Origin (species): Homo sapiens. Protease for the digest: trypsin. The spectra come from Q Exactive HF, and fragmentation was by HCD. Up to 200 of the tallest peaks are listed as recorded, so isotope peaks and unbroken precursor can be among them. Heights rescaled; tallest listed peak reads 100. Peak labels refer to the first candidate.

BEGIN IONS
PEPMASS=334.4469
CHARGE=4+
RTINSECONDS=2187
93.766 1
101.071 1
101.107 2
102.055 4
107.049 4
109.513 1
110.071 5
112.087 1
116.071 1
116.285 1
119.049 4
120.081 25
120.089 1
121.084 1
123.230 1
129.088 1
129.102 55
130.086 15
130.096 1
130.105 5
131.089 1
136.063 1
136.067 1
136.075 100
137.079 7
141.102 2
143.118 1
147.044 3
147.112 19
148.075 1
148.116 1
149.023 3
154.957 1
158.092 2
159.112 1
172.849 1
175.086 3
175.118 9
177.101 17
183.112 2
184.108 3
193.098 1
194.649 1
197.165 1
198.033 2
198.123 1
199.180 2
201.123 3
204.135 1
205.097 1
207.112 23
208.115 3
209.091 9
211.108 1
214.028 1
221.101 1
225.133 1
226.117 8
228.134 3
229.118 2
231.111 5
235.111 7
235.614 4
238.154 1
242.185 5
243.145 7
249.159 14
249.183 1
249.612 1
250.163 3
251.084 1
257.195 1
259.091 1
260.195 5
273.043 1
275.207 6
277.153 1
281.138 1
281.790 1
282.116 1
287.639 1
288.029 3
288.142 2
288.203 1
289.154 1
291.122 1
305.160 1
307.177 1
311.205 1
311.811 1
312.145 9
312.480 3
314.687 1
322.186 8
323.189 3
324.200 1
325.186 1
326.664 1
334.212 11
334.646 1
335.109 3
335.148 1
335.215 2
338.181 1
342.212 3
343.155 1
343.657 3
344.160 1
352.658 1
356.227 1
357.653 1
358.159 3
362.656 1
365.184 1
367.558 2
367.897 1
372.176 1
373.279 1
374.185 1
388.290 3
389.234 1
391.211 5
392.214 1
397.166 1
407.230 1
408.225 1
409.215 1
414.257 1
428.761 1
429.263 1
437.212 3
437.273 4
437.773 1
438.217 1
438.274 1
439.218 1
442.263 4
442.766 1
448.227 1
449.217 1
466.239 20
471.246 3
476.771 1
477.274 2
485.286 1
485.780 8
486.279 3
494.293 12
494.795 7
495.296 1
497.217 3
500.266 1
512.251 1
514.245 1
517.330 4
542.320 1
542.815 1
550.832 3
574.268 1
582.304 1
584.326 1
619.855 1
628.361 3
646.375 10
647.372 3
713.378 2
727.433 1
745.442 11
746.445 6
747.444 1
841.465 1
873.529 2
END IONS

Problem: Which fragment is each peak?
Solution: 147.112 y1 | 275.207 y2 | 388.290 y3 | 194.649 y3²⁺ | 517.330 y4 | 646.375 y5 | 745.442 y6 | 873.529 y7 | 437.273 y7²⁺ | 494.293 y8²⁺ | 550.832 y9²⁺ | 367.558 y9³⁺ | 129.102 y1-H2O | 130.086 y1-NH3 | 257.195 y2-H2O | 628.361 y5-H2O | 314.687 y5-H2O²⁺ | 727.433 y6-H2O | 428.761 y7-NH3²⁺ | 485.286 y8-H2O²⁺ | 485.780 y8-NH3²⁺ | 542.320 y9-NH3²⁺ | 207.112 a2 | 201.123 int(VE-CO) | 211.108 int(VE-H2O) | 228.134 int(IN) | 229.118 int(VE) | 242.185 int(LK) | 243.145 int(NK) | 249.159 int(YI-CO) | 259.091 int(EE) | 277.153 int(YI) | 342.212 int(NKV) | 356.227 int(INK) | 358.159 int(VEE) | 372.176 int(EEL) | 471.246 int(VEEL) | 500.266 int(EELK) | 101.107 immonium K | 102.055 immonium E | 136.075 immonium Y | 130.105 y1-H2O+i | 131.089 y1-NH3+i | 137.079 immonium Y+i | 148.116 y1+i | 208.115 a2+i | 250.163 int(YI-CO)+i | 429.263 y7-NH3²⁺+i | 437.773 y7²⁺+i | 438.274 y7²⁺+2i | 486.279 y8-NH3²⁺+i | 494.795 y8²⁺+i | 495.296 y8²⁺+2i | 647.372 y5+i | 746.445 y6+i | 747.444 y6+2i

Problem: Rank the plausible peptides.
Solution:
  AYINKVEELKK - high, 99%

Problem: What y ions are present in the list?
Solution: y1, y2, y3, y4, y5, y6, y7, y8 and y9.

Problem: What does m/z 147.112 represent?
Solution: The peak at m/z 147.112 is y1: the last residue (K), charge 1+.

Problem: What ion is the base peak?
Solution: Ion immonium Y is the peak at m/z 136.075: the immonium ion of tyrosine.

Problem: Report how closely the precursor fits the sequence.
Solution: With a calculated m/z of 334.4474, the error comes to -1.5 ppm.